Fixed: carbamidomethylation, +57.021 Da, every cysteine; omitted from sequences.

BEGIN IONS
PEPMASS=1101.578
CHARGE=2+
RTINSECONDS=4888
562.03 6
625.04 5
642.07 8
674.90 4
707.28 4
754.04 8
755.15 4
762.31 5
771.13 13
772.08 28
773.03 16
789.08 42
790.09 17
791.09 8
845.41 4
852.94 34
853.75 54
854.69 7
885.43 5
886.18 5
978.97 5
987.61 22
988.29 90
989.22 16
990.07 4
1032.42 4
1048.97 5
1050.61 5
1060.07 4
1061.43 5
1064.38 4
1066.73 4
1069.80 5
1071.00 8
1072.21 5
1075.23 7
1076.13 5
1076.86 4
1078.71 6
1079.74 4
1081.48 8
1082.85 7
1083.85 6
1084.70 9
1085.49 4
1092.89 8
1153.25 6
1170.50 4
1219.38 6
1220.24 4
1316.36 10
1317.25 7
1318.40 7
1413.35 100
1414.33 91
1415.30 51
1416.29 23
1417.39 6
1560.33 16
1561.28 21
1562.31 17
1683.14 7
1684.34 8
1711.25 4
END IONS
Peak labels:
- y11, 1219.38
- y12 +P, 1316.36
- y13 +P, 1413.35
- y13²⁺, 707.28
- y15²⁺ +EF, 845.41
- y18²⁺ +PTS, 988.29
- b6, 642.07
- b7 +F, 789.08
- b8 +P, 886.18
- b11 +PGL, 1153.25
- y9-NH3, 1032.42
- b6-NH3, 625.04
- b7-H2O, 771.13
- b7-NH3, 772.08
- b7-NH3+i, 773.03
- b7+i, 790.09
- y11+i, 1220.24
- y12+i, 1317.25
- y13+i, 1414.33
What it could be:
1) LNPTSEFPPGLEDTLVLTMK	90%
PTMs: none
Formula: C99H160N22O32S
Theoretical neutral mass: 2201.1290 Da
Intensity explained: 50%
Cleavages seen: 7 of 19
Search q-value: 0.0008

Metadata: The enzyme used for digestion was trypsin. Fragmentation used: CID. Fragment masses are of low resolution, good to about 0.5 m/z.